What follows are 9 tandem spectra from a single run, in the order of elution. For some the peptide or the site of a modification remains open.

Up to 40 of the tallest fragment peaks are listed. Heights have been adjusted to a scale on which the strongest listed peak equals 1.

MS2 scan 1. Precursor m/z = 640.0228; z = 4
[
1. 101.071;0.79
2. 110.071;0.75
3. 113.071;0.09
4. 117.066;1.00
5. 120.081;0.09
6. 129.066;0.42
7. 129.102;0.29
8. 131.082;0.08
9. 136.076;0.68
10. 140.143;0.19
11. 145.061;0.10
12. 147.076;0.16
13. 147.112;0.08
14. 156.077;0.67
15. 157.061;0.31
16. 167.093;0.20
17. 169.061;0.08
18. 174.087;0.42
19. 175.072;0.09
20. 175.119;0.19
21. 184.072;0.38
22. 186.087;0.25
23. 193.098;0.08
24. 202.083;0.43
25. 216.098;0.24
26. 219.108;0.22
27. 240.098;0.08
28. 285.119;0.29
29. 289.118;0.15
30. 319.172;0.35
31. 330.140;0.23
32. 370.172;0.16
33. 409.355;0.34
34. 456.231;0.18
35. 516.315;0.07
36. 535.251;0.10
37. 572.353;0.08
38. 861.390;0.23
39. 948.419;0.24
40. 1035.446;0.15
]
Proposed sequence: (+57.02)-SGQSSYGQHSSGSSQSSGYGQHGSR (40%); another sequence or form (60%)
Assignments: {"117.066": "a1", "101.071": "imm. Q", "110.071": "imm. H", "136.076": "imm. Y", "202.083": "b2", "174.087": "a2", "184.072": "b2-H2O", "319.172": "y3", "157.061": "internal SS-H2O", "186.087": "internal GQ", "216.098": "internal QS", "948.419": "y9", "861.390": "y8", "330.140": "b3", "175.119": "y1", "456.231": "y4", "147.076": "internal SS-CO", "1035.446": "y10", "145.061": "b1", "175.072": "internal SS"}

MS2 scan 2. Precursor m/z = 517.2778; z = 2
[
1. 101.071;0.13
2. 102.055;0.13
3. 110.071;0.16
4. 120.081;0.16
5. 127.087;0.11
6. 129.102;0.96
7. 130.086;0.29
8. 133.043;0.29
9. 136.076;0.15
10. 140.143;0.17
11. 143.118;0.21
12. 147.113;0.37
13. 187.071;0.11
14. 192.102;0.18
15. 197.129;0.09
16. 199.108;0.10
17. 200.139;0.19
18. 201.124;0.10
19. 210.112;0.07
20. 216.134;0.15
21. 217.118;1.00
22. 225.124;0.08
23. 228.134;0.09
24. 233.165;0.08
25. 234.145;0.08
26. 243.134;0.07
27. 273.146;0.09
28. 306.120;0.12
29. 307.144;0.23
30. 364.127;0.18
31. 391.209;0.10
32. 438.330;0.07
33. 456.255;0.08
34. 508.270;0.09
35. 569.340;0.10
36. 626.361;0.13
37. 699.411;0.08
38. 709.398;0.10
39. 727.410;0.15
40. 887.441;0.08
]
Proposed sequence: (+57.02)-REILGTC(+57.02)K (45%); RE(+57.02)ILGTC(+57.02)K (20%); another sequence or form (35%)
These differ only in where the modification sits.
Assignments, assuming the first: {"129.102": "y1-H2O", "147.113": "y1", "133.043": "imm. C(cam)", "130.086": "y1-NH3", "307.144": "y2", "727.410": "b6", "102.055": "imm. E", "626.361": "b5", "569.340": "b4", "709.398": "b6-H2O", "508.270": "precursor-H2O(2+)", "887.441": "b7", "699.411": "a6", "456.255": "b3"}

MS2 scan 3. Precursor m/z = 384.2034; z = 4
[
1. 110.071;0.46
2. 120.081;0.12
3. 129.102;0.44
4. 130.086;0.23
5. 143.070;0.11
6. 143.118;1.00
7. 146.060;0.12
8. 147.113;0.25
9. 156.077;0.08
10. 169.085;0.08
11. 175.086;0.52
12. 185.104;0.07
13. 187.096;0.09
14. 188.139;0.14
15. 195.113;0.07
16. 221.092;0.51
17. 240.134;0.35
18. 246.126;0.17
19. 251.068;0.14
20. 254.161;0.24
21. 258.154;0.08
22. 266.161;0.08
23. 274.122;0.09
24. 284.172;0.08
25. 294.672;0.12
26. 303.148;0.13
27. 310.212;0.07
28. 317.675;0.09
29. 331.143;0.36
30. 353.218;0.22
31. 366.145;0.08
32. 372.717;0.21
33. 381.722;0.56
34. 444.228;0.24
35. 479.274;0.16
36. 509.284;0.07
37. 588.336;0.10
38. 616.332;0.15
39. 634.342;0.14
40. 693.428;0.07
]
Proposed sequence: (+57.02)-IC(+57.02)LVNDPRPQHK (70%); another sequence or form (30%)
Assignments: {"143.118": "a1", "381.722": "y6(2+)", "110.071": "imm. H", "129.102": "y1-H2O", "331.143": "b2", "147.113": "y1", "444.228": "b3", "254.161": "internal PR", "130.086": "y1-NH3", "246.126": "internal C(+57.02)L-CO", "479.274": "internal PRPQ", "616.332": "internal PRPQH", "303.148": "a2", "274.122": "internal C(+57.02)L", "266.161": "y2-H2O", "284.172": "y2", "509.284": "y4"}

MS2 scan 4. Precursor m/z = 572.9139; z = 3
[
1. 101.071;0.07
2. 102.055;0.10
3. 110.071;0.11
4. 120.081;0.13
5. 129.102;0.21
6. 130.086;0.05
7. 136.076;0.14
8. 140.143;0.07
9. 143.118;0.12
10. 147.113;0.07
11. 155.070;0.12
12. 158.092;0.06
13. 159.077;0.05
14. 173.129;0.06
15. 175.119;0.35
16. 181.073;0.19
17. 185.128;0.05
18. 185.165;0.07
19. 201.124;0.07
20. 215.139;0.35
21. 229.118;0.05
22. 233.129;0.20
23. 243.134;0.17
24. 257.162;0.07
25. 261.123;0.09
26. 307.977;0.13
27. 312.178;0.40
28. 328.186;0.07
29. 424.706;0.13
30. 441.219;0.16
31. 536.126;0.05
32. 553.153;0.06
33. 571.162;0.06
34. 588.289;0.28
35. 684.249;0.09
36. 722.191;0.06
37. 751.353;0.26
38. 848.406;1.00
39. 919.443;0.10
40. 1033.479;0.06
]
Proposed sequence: IEDDND(-18.01)NAPYFEHR (30%); IEDD(-18.01)NDNAPYFEHR (30%); IED(-18.01)DNDNAPYFEHR (30%)
These differ only in where the modification sits.
Assignments, assuming the first: {"848.406": "y6", "312.178": "y2", "175.119": "y1", "215.139": "a2", "588.289": "y4", "751.353": "y5", "233.129": "internal PY-CO", "243.134": "b2", "441.219": "y3", "136.076": "imm. Y", "120.081": "imm. F", "424.706": "y6(2+)", "110.071": "imm. H", "919.443": "y7", "102.055": "imm. E", "261.123": "internal PY", "684.249": "b6", "1033.479": "y8", "158.092": "y1-NH3"}

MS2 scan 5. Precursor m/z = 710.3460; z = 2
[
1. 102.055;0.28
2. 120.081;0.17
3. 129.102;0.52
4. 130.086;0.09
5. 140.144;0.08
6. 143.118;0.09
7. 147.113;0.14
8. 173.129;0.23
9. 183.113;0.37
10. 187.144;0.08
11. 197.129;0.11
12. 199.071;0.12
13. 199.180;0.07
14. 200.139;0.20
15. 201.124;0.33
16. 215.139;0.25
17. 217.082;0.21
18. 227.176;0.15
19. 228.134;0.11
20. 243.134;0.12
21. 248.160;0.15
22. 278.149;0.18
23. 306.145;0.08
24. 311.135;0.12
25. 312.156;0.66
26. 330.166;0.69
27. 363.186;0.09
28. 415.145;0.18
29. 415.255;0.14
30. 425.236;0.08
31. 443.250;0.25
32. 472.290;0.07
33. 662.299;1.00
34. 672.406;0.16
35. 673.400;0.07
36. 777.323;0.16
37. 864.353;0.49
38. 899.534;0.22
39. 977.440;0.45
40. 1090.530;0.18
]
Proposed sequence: LSEILSDPSDDTK (99%)
Assignments: {"662.299": "y6", "330.166": "b3", "312.156": "b3-H2O", "129.102": "y1-H2O", "864.353": "y8", "977.440": "y9", "183.113": "b2-H2O", "201.124": "b2", "102.055": "imm. E", "443.250": "b4", "215.139": "internal EI-CO", "173.129": "a2", "217.082": "internal SE", "415.145": "internal DPSD", "1090.530": "y10", "777.323": "y7", "248.160": "y2", "227.176": "internal IL", "415.255": "a4", "147.113": "y1", "243.134": "internal EI", "199.071": "internal SE-H2O", "130.086": "y1-NH3", "363.186": "y3", "425.236": "b4-H2O", "199.180": "internal IL-CO"}

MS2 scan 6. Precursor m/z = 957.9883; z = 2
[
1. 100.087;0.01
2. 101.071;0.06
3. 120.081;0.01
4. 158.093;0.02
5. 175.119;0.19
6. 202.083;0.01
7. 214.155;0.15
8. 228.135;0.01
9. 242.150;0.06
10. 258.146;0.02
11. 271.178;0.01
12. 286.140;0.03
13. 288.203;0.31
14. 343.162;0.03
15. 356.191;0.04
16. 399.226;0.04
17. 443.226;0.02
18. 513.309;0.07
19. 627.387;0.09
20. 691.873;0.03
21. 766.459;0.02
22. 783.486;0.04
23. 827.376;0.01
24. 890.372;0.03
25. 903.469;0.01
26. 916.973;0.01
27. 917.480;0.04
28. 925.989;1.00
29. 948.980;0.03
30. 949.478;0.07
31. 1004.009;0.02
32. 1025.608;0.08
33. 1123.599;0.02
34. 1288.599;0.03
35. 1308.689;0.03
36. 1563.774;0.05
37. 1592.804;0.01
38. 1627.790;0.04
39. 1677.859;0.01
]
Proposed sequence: (+57.02)-ALNSM(+15.99)GQDLERPLELR (75%); another sequence or form (25%)
Assignments: {"925.989": "precursor-CH4SO(2+)", "288.203": "y2", "175.119": "y1", "214.155": "a2", "627.387": "y5", "1025.608": "y8", "949.478": "precursor-NH3(2+)", "513.309": "y8(2+)", "101.071": "a1", "242.150": "b2", "1563.774": "b14-CH4SO", "783.486": "y6", "1627.790": "b14", "356.191": "b3", "948.980": "precursor-H2O(2+)", "1308.689": "y11-NH3", "890.372": "b8", "1288.599": "b11", "766.459": "y6-NH3", "158.093": "y1-NH3", "443.226": "b4", "228.135": "internal LN", "271.178": "y2-NH3", "202.083": "internal NS"}

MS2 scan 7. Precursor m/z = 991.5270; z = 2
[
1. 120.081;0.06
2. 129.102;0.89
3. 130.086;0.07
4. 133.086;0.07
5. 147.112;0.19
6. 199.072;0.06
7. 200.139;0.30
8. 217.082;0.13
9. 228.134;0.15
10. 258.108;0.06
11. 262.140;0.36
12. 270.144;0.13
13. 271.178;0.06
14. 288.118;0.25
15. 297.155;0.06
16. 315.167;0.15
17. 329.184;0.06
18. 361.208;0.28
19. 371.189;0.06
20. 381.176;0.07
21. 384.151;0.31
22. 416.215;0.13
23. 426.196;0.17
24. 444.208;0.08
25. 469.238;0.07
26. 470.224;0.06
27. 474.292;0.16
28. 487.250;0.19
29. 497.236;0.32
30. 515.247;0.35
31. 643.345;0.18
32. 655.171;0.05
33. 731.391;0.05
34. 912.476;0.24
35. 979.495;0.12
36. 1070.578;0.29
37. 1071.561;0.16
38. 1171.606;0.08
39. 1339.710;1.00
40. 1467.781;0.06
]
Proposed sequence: GGLSEAKPATPEIQEIVDK (99%)
Assignments: {"1339.710": "y12", "129.102": "y1-H2O", "262.140": "y2", "515.247": "b6", "497.236": "b6-H2O", "200.139": "a3", "1070.578": "y9", "361.208": "y3", "288.118": "internal SEA", "912.476": "b10", "487.250": "a6", "147.112": "y1", "643.345": "b7", "426.196": "b5-H2O", "474.292": "y4", "228.134": "b3", "315.167": "b4", "217.082": "internal SE", "270.144": "internal PAT", "416.215": "a5", "444.208": "b5", "1171.606": "y10", "130.086": "y1-NH3", "199.072": "internal SE-H2O", "329.184": "internal EAK", "258.108": "internal QE", "297.155": "b4-H2O", "731.391": "y6"}

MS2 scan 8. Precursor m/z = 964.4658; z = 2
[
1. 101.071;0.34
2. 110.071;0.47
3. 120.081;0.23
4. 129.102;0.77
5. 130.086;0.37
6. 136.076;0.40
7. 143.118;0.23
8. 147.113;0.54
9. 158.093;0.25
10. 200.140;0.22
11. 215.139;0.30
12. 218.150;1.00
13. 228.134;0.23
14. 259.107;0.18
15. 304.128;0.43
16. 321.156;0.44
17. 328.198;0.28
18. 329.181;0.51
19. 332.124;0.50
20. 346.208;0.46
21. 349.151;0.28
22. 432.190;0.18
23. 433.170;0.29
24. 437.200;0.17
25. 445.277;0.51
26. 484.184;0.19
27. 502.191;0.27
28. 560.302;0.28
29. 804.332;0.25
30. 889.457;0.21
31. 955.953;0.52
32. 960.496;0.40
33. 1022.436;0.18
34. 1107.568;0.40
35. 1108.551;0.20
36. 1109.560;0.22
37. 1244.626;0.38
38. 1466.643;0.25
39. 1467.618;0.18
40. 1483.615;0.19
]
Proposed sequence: (+57.02)-QYTSFHFASLEDVQAK (25%); another sequence or form (75%)
Assignments: {"218.150": "y2", "129.102": "y1-H2O", "147.113": "y1", "955.953": "precursor-NH3(2+)", "329.181": "y3-NH3", "445.277": "y4", "332.124": "b2-NH3", "110.071": "imm. H", "346.208": "y3", "321.156": "a2", "1107.568": "y10", "960.496": "y9", "136.076": "imm. Y", "1244.626": "y11", "130.086": "y1-NH3", "101.071": "imm. Q", "433.170": "b3-NH3", "349.151": "b2", "560.302": "y5", "328.198": "y3-H2O", "158.093": "a1", "804.332": "b6-NH3", "228.134": "internal VQ", "120.081": "imm. F", "200.140": "y2-H2O", "889.457": "y8", "1022.436": "b8-NH3", "432.190": "b3-H2O"}

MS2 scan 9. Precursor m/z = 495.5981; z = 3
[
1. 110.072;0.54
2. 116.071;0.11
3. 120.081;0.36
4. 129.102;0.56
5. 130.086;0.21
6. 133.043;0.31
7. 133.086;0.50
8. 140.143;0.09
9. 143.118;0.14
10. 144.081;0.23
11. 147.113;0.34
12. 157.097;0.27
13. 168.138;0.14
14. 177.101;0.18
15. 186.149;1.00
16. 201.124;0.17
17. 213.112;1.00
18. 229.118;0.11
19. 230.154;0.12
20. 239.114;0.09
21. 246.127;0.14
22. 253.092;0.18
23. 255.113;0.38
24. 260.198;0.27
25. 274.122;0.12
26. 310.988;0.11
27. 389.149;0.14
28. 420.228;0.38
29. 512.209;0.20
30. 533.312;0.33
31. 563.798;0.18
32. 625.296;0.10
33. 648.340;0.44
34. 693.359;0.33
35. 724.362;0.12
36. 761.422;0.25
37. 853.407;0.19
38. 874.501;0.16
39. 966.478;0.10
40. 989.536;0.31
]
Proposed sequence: VGTTHDLLDIC(+57.02)LK (99%)
Assignments: {"129.102": "a2", "110.072": "imm. H", "648.340": "y5", "420.228": "y3", "147.113": "y1", "533.312": "y4", "693.359": "y12(2+)", "989.536": "y8", "133.043": "imm. C(cam)", "260.198": "y2", "157.097": "b2", "761.422": "y6", "130.086": "y1-NH3", "563.798": "y9(2+)", "253.092": "internal HD", "201.124": "internal DL-CO", "874.501": "y7", "246.127": "internal IC(+57.02)-CO", "389.149": "internal DIC(+57.02)", "274.122": "internal IC(+57.02)", "724.362": "b7", "229.118": "internal DL", "239.114": "internal TH"}

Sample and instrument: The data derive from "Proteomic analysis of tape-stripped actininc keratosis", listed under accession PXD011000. The sample was prepared from Homo sapiens. The study evaluates tape stripping of the stratum corneum as a non-invasive way to profile the skin proteome in actinic keratosis. Tape strips from lesional and normal skin of five patients were analysed by label-free LC-MS/MS, each in two technical replicate injections. Experimental condition: material: skin stratum corneum (tape strip); clinical group: actinic keratosis lesion. The enzyme used for digestion was trypsin. The mass spectrometer used was Q Exactive, with HCD as the fragmentation method.